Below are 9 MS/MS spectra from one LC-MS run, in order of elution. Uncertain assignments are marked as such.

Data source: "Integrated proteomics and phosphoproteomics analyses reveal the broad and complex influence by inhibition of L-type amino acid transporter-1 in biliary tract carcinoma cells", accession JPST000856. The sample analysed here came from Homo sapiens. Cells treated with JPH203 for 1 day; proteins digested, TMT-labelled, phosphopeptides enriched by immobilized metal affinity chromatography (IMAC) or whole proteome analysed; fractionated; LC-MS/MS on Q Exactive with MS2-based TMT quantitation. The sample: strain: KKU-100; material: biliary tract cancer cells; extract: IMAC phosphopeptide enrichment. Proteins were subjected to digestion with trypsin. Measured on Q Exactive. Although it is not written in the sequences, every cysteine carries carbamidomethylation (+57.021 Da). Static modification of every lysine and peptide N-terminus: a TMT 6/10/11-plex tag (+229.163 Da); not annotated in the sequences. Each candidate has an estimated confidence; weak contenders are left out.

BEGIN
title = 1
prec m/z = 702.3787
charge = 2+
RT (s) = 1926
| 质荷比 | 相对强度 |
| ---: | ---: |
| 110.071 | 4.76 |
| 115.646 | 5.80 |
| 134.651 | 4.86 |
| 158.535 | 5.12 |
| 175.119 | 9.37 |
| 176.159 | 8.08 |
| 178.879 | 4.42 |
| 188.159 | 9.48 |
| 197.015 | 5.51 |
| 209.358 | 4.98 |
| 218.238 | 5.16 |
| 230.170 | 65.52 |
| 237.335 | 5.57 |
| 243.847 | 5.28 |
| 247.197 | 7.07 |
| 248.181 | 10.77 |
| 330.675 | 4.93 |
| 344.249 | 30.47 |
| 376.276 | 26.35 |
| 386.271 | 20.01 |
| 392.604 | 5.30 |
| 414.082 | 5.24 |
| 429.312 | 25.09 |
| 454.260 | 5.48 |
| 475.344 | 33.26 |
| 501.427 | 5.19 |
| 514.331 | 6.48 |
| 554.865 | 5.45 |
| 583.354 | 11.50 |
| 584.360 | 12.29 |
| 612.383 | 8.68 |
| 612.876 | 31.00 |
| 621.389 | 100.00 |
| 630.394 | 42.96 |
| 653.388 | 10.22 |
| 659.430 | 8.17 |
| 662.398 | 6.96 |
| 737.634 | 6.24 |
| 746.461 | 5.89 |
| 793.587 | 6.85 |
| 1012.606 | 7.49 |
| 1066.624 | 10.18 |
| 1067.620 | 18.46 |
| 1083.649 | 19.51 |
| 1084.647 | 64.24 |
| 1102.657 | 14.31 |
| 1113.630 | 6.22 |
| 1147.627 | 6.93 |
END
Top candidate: RQS(ph)M(ox)TVK [50%]; else RQSM(ox)T(ph)VK [40%]
Fragment assignments under the best match:
mz,ion
230.170,cleaved tag
376.276,y1
386.271,b1
475.344,y2
514.331,b2
583.354,b3-H3PO4
653.388,precursor-H3PO4^2
659.430,y4-CH4SO

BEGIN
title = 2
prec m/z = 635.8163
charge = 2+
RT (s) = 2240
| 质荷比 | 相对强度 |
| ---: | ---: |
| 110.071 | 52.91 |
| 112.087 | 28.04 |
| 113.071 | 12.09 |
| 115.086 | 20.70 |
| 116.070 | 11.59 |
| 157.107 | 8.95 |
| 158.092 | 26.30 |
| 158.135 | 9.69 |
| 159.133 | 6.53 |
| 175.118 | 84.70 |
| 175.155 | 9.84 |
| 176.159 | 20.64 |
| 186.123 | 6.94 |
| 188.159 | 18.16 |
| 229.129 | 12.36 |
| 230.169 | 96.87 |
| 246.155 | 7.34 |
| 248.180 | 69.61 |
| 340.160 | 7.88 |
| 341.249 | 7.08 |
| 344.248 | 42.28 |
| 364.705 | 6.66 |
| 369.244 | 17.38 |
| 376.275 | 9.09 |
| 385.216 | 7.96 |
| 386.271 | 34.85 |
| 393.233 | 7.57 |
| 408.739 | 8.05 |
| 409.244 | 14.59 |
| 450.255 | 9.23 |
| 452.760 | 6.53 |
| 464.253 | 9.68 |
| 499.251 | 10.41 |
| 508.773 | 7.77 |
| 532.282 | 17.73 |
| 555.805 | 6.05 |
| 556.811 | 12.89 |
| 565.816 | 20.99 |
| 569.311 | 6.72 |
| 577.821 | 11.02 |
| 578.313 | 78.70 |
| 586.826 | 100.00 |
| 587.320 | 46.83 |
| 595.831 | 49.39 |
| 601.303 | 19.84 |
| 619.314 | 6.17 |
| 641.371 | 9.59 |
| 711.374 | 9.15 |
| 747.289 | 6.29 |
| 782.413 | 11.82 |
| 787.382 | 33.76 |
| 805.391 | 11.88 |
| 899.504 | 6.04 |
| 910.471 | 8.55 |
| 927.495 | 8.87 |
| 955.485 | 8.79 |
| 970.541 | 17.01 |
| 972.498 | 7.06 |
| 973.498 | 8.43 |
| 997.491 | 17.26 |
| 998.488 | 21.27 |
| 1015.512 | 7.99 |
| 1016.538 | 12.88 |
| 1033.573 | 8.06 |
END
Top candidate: RWS(ph)SAQAR [95%]
Mods: phosphorylation on S3 | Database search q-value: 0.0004
Fragment assignments:
mz,ion
112.087,imm. R-NH3
157.107,y1-H2O
158.092,y1-NH3
175.118,y1
229.129,y2-NH3
230.169,cleaved tag
246.155,y2
364.705,b4-H3PO4^2
386.271,b1
464.253,b6-H3PO4^2
532.282,y5
586.826,precursor-H3PO4^2
601.303,y6-H3PO4
641.371,b3-H3PO4
787.382,y7-H3PO4
927.495,b6-H3PO4

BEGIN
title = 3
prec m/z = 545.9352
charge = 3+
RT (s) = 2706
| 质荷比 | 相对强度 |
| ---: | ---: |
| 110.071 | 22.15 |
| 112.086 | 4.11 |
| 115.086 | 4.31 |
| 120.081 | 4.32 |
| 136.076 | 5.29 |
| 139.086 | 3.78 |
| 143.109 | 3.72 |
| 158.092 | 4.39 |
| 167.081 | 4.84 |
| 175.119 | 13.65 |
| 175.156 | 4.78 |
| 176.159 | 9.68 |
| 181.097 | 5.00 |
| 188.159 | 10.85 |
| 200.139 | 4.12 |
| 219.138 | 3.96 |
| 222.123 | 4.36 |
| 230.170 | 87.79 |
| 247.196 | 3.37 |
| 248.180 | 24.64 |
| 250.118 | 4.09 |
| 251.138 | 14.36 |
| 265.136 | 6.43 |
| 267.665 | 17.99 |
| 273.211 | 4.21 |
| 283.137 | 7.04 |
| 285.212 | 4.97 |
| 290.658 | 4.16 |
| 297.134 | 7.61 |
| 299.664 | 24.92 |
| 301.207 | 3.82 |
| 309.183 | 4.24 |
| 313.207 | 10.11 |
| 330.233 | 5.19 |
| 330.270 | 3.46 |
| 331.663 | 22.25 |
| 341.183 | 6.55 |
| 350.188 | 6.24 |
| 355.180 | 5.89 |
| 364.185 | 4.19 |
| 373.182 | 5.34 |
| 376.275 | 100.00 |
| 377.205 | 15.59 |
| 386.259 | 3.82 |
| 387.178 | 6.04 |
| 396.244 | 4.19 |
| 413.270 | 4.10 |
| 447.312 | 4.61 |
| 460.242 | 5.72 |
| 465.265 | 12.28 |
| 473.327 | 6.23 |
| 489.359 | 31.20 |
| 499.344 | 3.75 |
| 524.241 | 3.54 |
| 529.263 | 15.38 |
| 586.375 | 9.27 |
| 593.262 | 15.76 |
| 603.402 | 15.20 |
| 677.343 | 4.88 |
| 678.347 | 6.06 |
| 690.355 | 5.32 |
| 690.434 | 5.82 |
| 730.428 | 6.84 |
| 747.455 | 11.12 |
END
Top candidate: M(ox)M(ox)S(ph)PTGSNLK [99%]
Mods: oxidation on M1, oxidation on M2 and phosphorylation on S3 | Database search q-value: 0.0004
Fragment assignments:
mz,ion
230.170,cleaved tag
376.275,y1
377.205,b1
460.242,b2-CH4SO
489.359,y2
524.241,b2
586.375,y3-NH3
593.262,b3-H3PO4
603.402,y3
690.434,y4
730.428,y5-NH3
747.455,y5

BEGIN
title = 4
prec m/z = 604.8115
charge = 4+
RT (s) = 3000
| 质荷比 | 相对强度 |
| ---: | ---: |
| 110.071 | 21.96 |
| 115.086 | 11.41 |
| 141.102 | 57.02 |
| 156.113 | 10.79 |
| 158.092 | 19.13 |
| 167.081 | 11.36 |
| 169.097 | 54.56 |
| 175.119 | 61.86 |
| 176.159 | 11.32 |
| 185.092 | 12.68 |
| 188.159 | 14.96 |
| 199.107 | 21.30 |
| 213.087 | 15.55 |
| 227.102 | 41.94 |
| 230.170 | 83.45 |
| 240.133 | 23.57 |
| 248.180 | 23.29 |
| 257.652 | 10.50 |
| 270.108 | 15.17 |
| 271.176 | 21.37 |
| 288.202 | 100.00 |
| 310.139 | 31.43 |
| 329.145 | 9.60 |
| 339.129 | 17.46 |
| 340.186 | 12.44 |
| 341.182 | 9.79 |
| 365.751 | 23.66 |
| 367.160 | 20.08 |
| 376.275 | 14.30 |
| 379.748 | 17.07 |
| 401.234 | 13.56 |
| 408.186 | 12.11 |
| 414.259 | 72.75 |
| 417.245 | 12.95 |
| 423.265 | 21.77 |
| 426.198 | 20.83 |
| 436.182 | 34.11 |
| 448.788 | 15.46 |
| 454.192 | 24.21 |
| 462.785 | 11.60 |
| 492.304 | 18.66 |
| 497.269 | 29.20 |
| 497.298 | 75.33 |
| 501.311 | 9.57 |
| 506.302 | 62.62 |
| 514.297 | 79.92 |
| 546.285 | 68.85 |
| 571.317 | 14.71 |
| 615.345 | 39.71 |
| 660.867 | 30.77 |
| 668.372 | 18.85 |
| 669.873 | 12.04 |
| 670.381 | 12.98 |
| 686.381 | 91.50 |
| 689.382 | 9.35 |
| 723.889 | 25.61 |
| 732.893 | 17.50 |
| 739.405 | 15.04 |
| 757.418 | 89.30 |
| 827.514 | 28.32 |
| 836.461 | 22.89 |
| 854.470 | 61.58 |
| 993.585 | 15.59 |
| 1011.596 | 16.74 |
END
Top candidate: GNKS(ph)PSPPDGSPAATPEIR [95%]; else GNKSPS(ph)PPDGSPAATPEIR [5%]
Mods: phosphorylation on S4
Fragment assignments under the best match:
mz,ion
141.102,int PA-CO
158.092,y1-NH3
167.081,int PS-H2O
169.097,int PA
175.119,y1
185.092,int PS
199.107,int TP
213.087,int PD
227.102,int PE
230.170,cleaved tag
240.133,int PAA
257.652,y4^2
270.108,int PDG
271.176,y2-NH3
288.202,y2
310.139,int PPD
340.186,int PEI
341.182,int PAAT
367.160,int PPDG
379.748,b3^2
401.234,b2
414.259,b4-H3PO4^2
417.245,y3
454.192,int PPDGS
462.785,b5-H3PO4^2
497.269,y4-NH3
506.302,b6-H3PO4^2
514.297,y4
546.285,b6-H2O^2
615.345,y5
660.867,b9-H3PO4^2
668.372,y6-H2O
686.381,y6
689.382,b10-H3PO4^2
732.893,b11-H3PO4^2
739.405,y7-H2O
757.418,y7
827.514,b4-H3PO4
836.461,y8-H2O
854.470,y8
1011.596,b6-H3PO4

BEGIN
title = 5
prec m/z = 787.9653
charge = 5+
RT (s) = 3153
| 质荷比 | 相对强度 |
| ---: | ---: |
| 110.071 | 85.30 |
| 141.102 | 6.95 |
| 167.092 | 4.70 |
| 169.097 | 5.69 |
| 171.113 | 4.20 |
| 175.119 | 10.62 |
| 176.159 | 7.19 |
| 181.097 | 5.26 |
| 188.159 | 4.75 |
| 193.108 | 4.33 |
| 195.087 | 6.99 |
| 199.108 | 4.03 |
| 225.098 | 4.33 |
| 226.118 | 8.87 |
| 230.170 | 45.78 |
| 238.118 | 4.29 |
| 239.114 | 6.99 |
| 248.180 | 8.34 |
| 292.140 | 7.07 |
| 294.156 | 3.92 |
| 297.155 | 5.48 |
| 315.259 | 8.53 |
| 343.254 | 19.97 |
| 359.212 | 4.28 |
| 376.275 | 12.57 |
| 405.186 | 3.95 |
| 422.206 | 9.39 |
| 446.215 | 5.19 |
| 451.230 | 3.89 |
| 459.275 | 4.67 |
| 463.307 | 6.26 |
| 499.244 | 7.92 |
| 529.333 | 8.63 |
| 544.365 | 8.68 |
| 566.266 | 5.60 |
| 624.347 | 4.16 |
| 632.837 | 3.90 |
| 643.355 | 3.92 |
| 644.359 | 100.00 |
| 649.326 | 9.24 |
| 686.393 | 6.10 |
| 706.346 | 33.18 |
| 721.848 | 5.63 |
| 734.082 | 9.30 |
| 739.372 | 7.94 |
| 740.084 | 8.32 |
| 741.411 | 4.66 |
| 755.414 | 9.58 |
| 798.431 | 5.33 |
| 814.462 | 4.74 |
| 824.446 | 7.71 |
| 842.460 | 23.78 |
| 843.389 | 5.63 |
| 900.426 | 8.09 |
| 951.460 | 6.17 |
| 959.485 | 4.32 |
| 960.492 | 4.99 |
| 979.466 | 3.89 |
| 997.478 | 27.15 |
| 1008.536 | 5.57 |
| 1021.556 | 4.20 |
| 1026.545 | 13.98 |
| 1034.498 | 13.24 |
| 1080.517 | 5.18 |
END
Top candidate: IWDPTPSHTPAGAATPGRGDT(ph)PGHAT(ph)PGHGGATSSAR [35%]; else IWDPTPSHT(ph)PAGAATPGRGDTPGHAT(ph)PGHGGATSSAR [35%]; else IWDPTPSHTPAGAAT(ph)PGRGDTPGHAT(ph)PGHGGATSSAR [20%]
Fragment assignments under the best match:
mz,ion
110.071,imm. H
141.102,int PA-CO
167.092,int GH-CO
169.097,int PA
171.113,int PT-CO
175.119,y1
181.097,int PT-H2O
195.087,int GH
199.108,int PT
225.098,int SH
226.118,int PAG
230.170,cleaved tag
239.114,int HT
292.140,int PGH
297.155,int PAGA
315.259,a1
343.254,b1
422.206,y9^2
499.244,y11^2
529.333,b2
644.359,b3
649.326,y7
706.346,y8
721.848,y16-H3PO4^2
741.411,b4
814.462,a5
824.446,b5-H2O
842.460,b5
900.426,y10
979.466,y11-H2O
997.478,y11
1008.536,b7-H2O
1026.545,b7
1080.517,y12-H3PO4

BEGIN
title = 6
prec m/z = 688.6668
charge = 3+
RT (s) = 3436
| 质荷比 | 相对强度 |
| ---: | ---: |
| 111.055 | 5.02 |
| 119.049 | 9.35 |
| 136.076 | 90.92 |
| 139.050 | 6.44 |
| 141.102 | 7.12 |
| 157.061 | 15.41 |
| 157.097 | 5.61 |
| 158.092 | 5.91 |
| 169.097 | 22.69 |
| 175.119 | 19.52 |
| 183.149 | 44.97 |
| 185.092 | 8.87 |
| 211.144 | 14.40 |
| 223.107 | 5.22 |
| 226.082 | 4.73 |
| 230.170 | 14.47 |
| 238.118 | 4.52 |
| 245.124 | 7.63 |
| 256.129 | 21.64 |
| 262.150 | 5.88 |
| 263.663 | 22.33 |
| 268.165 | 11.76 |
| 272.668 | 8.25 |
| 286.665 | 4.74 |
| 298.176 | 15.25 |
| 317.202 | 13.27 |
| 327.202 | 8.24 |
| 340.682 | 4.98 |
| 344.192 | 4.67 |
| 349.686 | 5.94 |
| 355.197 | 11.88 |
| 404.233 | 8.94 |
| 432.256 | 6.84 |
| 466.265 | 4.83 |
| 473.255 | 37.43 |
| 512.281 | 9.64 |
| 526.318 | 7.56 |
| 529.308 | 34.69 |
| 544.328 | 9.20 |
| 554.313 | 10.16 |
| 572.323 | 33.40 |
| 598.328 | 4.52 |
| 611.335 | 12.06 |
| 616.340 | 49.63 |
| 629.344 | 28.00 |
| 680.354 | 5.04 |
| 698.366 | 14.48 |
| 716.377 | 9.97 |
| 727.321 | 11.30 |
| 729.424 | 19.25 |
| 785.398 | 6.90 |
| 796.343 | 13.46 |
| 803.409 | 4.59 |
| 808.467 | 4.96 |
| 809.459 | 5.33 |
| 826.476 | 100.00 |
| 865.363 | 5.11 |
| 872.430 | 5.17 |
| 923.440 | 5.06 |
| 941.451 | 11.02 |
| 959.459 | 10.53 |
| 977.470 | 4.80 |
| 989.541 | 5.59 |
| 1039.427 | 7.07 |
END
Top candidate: SSS(ph)VGSSSSYPISPAVSR [95%]
Mods: phosphorylation on S3
Fragment assignments:
mz,ion
136.076,imm. Y
141.102,int PA-CO
157.097,int VG
158.092,y1-NH3
169.097,int PA
175.119,y1
183.149,int PI-CO
185.092,int SP
211.144,int PI
230.170,cleaved tag
238.118,int SPA-H2O
245.124,y2-NH3
256.129,int SPA
262.150,y2
268.165,int PAV
298.176,int PIS
317.202,b1
344.192,y3-NH3
355.197,int SPAV
404.233,b2
432.256,y4
466.265,int PISPA
473.255,b3-H3PO4
512.281,y5-NH3
529.308,y5
572.323,b4-H3PO4
598.328,y6-H2O
616.340,y6
629.344,b5-H3PO4
716.377,b6-H3PO4
727.321,b5
729.424,y7
796.343,b6-H2O
803.409,b7-H3PO4
808.467,y8-H2O
826.476,y8
977.470,b9-H3PO4
989.541,y9

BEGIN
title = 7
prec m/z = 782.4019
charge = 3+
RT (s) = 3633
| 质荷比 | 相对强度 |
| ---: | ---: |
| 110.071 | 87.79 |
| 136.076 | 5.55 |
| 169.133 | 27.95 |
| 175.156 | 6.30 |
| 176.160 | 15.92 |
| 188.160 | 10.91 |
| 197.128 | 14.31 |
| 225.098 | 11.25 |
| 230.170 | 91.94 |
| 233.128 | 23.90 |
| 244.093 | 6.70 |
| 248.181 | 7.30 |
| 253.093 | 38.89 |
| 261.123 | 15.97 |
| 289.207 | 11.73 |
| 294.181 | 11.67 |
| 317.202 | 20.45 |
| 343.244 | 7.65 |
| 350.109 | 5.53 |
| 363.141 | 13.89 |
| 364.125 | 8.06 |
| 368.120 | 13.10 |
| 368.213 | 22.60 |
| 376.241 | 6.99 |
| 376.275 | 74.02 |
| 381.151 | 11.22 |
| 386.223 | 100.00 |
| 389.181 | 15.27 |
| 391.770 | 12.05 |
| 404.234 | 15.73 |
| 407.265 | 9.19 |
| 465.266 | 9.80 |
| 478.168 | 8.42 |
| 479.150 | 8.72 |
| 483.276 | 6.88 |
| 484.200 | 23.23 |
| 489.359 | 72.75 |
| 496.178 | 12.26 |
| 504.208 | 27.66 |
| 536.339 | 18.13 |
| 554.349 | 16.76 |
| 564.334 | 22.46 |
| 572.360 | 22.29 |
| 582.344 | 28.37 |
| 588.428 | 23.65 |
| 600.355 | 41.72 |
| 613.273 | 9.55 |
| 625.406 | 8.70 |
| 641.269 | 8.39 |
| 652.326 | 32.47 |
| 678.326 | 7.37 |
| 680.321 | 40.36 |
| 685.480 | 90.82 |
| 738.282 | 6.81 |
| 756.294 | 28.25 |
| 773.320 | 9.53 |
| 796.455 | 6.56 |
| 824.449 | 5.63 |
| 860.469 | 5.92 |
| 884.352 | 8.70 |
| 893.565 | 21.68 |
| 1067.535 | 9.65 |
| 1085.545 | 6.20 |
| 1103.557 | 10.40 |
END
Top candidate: SS(ph)PVPYQDHDQPPVLK [99%]
Mods: phosphorylation on S2 | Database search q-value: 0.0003
Fragment assignments:
mz,ion
110.071,imm. H
136.076,imm. Y
169.133,int PV-CO
197.128,int PV
225.098,int DH-CO
230.170,cleaved tag
233.128,int PY-CO
244.093,int QD
253.093,int DH
261.123,int PY
289.207,a1
294.181,int PVP
317.202,b1
343.244,y4^2
364.125,int S(ph)PV
368.120,int DHD
376.275,y1
381.151,int QDH
386.223,b2-H3PO4
389.181,int PYQ
391.770,y5^2
407.265,int PPVL
483.276,b3-H3PO4
484.200,b2
489.359,y2
496.178,int QDHD
504.208,int PYQD
582.344,b4-H3PO4
588.428,y3
641.269,int PYQDH
652.326,a4
680.321,b4
685.480,y4
756.294,int PYQDHD
893.565,y6-NH3
1085.545,b8-H3PO4

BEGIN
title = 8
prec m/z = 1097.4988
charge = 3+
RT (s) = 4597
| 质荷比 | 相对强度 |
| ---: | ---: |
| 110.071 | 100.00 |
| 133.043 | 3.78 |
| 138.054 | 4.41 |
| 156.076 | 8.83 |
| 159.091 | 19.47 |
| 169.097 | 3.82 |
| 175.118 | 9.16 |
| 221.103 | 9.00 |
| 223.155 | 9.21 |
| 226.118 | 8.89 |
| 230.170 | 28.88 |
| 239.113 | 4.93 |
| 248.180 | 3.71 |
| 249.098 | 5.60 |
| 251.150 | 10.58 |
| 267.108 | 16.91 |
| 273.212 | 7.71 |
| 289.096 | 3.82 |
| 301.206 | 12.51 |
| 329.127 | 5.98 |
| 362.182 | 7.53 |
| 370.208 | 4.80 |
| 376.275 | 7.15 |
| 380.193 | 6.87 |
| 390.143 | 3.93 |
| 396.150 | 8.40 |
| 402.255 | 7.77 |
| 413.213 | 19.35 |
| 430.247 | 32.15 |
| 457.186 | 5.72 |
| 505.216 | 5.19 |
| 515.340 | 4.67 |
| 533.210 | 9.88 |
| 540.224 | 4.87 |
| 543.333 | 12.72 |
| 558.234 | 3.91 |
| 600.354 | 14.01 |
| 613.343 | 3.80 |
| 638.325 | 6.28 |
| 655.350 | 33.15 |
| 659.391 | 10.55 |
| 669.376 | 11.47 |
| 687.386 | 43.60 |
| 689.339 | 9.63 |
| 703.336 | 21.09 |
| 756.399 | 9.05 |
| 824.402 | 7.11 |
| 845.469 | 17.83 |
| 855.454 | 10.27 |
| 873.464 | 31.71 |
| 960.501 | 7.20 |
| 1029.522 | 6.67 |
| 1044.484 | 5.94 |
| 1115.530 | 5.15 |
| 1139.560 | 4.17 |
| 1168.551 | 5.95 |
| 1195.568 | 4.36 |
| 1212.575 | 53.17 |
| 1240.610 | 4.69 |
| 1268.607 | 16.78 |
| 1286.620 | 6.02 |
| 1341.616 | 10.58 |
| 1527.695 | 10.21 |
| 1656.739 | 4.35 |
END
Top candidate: AELGSWSS(ph)QEHLEWEPACQTPQPSAR [95%]
Mods: phosphorylation on S8 | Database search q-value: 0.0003
Fragment assignments:
mz,ion
110.071,imm. H
133.043,imm. C(cam)
159.091,imm. W
169.097,int PA
175.118,y1
223.155,int HL-CO
226.118,int PQ
230.170,cleaved tag
239.113,int EH-CO
249.098,int EH-H2O
251.150,int HL
267.108,int EH
273.212,a1
289.096,int CQ
301.206,b1
329.127,int PAC
362.182,int EHL-H2O
380.193,int EHL
390.143,int CQT
402.255,a2
413.213,y4-NH3
430.247,b2
457.186,int PACQ
515.340,a3
543.333,b3
558.234,int PACQT
600.354,b4
638.325,y6-NH3
655.350,y6
659.391,a5
669.376,b5-H2O
687.386,b5
756.399,y7
845.469,a6
855.454,b6-H2O
873.464,b6
960.501,b7
1029.522,b8-H3PO4
1044.484,y9
1115.530,y10
1212.575,y11
1286.620,b10-H3PO4
1341.616,y12
1527.695,y13
1656.739,y14

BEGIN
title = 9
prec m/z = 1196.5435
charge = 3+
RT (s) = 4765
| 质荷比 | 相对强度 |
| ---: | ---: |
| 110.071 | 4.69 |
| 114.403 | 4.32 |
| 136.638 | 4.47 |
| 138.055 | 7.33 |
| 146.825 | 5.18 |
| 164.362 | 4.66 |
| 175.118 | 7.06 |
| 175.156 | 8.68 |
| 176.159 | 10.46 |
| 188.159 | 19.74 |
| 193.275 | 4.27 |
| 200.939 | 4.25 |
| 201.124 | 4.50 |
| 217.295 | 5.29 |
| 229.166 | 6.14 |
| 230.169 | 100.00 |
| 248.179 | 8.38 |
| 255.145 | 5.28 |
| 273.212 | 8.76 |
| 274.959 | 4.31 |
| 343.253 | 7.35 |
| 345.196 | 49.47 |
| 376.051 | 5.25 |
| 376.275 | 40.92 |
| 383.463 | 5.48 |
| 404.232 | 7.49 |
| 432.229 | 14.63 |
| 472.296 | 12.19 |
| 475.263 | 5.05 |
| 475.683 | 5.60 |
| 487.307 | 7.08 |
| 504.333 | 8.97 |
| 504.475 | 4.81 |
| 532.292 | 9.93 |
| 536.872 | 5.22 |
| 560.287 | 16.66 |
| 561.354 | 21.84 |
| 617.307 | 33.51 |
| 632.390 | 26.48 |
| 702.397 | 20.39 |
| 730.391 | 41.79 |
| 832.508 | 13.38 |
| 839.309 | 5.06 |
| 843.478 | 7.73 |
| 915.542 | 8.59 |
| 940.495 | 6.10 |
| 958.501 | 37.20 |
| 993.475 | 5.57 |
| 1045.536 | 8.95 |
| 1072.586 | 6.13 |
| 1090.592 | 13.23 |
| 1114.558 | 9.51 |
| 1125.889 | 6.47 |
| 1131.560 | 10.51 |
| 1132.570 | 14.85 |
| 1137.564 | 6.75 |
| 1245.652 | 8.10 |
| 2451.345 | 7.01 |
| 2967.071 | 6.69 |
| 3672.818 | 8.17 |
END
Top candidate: DSQGLLDSSLMASGTAS(ph)RS(ph)EDEESLAGQK [20%]; else DSQGLLDSSLMAS(ph)GTASRS(ph)EDEESLAGQK [20%]; else DSQGLLDSSLMAS(ph)GTAS(ph)RSEDEESLAGQK [20%]; else DSQGLLDSSLMASGT(ph)ASRS(ph)EDEESLAGQK [15%]
Fragment assignments under the best match:
mz,ion
201.124,int SL
230.169,cleaved tag
345.196,b1
376.275,y1
404.232,a2
432.229,b2
487.307,y2-NH3
504.333,y2
532.292,a3
560.287,b3
561.354,y3
617.307,b4
632.390,y4
702.397,a5
730.391,b5
832.508,y6
843.478,b6
940.495,b7-H2O
958.501,b7
1045.536,b8
1072.586,y8-H2O
1090.592,y8
1114.558,b9-H2O
1132.570,b9
1245.652,b10